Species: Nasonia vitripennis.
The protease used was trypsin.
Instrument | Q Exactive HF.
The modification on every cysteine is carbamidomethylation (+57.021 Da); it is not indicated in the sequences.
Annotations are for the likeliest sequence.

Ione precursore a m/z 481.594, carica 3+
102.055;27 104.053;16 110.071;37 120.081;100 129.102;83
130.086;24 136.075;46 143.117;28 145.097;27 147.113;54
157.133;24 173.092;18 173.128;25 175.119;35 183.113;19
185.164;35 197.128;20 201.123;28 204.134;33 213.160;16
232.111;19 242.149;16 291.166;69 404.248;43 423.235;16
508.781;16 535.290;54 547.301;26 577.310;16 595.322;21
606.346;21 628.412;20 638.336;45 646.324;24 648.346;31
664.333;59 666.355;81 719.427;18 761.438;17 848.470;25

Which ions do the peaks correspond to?
102.055 [immonium E]; 104.053 [immonium M]; 110.071 [immonium H]; 129.102 [y(1)-H2O]; 130.086 [y(1)-NH3]; 145.097 [a(2)]; 147.113 [y(1)]; 173.092 [b(2)]; 173.128 [internal LS-CO]; 183.113 [internal LS-H2O]; 201.123 [internal LS]; 204.134 [y(2)]; 291.166 [y(3)]; 404.248 [y(4)]; 423.235 [b(4)]; 535.290 [y(5)]; 577.310 [b(6)-H2O]; 595.322 [b(6)]; 646.324 [y(6)-H2O]; 648.346 [b(7)-H2O]; 664.333 [y(6)]; 666.355 [b(7)]

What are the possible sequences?
TAIHTAAIEMLSGK
Reliability: confident

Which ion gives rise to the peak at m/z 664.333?
m/z 664.333 is identified as y(6), representing the last 6 residues (EMLSGK), charge 1+.

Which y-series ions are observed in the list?
y1, y2, y3, y4, y5 and y6.

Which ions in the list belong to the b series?
b2, b4, b6 and b7.

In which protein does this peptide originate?
Hydroxysteroid dehydrogenase-like protein 2 (100117097, A0A7M7G8R7), residues 199 to 212.